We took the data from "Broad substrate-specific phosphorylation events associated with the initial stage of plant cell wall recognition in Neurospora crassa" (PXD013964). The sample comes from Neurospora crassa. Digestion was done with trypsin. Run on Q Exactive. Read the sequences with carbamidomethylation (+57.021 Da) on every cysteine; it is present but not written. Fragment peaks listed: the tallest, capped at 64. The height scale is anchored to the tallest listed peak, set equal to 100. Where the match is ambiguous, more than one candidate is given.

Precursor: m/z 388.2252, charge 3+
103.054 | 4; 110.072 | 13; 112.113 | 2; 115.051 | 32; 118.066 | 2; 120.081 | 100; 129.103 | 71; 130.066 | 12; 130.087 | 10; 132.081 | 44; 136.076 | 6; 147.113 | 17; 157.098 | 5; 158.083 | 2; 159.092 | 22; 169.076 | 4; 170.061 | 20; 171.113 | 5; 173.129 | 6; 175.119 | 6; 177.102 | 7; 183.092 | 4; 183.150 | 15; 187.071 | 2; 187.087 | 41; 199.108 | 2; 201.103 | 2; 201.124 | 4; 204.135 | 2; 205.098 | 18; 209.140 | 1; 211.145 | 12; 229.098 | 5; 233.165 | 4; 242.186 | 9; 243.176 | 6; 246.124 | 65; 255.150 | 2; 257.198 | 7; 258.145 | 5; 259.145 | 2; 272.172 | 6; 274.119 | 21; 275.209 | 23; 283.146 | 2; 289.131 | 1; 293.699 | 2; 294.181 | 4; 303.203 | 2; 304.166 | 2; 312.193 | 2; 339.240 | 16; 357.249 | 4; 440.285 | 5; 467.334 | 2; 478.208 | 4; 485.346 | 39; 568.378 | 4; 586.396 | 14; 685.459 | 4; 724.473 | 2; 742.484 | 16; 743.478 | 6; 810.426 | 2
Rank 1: SWFGVTPLKK
Assignment confidence: firm, 99%
Chemical formula: C57H87N13O13
Share of listed intensity explained: 70%
Cleavages seen: 7 of 9
Source protein: Uncharacterized protein (NCU08093, Q7SGJ1)
Protein positions: 2-11
Protein's organism: Neurospora crassa
Observed mass: 1161.654 Da
Residues whose order the peaks leave open: S1-W2, P7-L8
Labelled peaks: 120.081 = Imm-F, 129.103 = y1-H2O, 246.124 = a2, 485.346 = y4, 275.209 = y2, 159.092 = Imm-W, 274.119 = b2, 205.098 = internal FG, 147.113 = y1, 339.240 = internal PLK, 742.484 = y7, 183.150 = internal PL-CO, 586.396 = y5, 211.145 = internal PL, 130.087 = y1-NH3, 242.186 = internal LK, 257.198 = y2-H2O, 177.102 = internal FG-CO, 173.129 = internal VT-CO, 243.176 = y4^2+, 440.285 = internal TPLK, 171.113 = internal TP-CO, 258.145 = internal GVT, 157.098 = internal GV, 294.181 = internal TPL-H2O, 568.378 = y5-H2O, 478.208 = b4, 685.459 = y6, 201.124 = internal VT, 199.108 = internal TP, 312.193 = internal TPL, 304.166 = internal FGV, 293.699 = y5^2+, 467.334 = y4-H2O, 724.473 = y7-H2O